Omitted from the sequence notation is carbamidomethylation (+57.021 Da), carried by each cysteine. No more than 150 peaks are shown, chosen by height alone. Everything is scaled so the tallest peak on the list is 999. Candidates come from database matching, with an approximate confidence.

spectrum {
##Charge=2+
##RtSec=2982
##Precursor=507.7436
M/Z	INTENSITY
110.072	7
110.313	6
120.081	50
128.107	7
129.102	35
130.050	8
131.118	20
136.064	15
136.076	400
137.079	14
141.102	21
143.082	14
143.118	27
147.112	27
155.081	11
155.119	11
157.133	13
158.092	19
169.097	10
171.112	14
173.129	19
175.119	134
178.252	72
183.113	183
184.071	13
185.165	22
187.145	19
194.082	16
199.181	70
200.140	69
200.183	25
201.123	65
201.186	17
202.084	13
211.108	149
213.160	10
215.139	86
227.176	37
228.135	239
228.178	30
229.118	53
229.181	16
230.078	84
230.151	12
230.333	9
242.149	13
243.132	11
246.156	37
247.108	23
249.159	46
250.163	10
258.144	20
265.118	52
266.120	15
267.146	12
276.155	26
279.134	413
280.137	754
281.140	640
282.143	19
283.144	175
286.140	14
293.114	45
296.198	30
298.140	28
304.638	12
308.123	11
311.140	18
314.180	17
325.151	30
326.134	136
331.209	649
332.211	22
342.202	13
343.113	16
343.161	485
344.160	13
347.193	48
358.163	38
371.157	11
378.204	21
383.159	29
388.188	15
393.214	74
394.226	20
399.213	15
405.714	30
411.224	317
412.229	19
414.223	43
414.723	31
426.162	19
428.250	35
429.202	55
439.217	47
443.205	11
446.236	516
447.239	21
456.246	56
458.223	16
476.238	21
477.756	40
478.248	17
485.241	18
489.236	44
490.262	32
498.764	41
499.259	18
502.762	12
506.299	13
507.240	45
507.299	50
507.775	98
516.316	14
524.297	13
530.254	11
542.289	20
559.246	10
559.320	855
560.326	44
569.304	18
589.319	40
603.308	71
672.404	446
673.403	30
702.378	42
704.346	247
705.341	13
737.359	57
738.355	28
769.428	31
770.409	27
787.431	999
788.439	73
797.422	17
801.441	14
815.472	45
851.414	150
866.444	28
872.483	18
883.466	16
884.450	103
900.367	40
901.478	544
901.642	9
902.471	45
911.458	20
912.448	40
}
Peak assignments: {"147.112": "y1 +K", "276.155": "y2 +E", "347.193": "y3 +A", "476.238": "y4 +E", "589.319": "y5 +L", "704.346": "y6 +D", "851.414": "y7 +F", "311.140": "b2 +YF", "426.162": "b3 +D", "129.102": "y1-H2O", "258.144": "y2-H2O", "458.223": "y4-H2O", "344.160": "y6-NH3(2+)", "283.144": "a2", "120.081": "Imm-F", "136.076": "Imm-Y", "137.079": "Imm-Y+i"}
Matches:
* YFDLEAEK (confidence 0.90)
PTMs: none | Molecular formula: C47H67N9O16 | Theoretical neutral mass: 1013.4706 Da | Precursor mass error: +2.0 ppm | Matched intensity: 11% | Cleavages seen: 7 of 7 | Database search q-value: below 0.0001 | Residues whose order the peaks leave open: none
Probably mixed in: LNDLIDGVR, 2+, precursor 507.78. Ions: y1 175.119, b2 228.135, y3 331.209, b3 343.161, y4 446.236, b4 456.246, y5 559.320, y6 672.404, y7 787.431, y8 901.478

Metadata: Organism: Moorella thermoacetica ATCC 39073. Conditions of this sample: strain: ATCC 39073. Digestion protease: trypsin. Instrument: Orbitrap Fusion Lumos, HCD.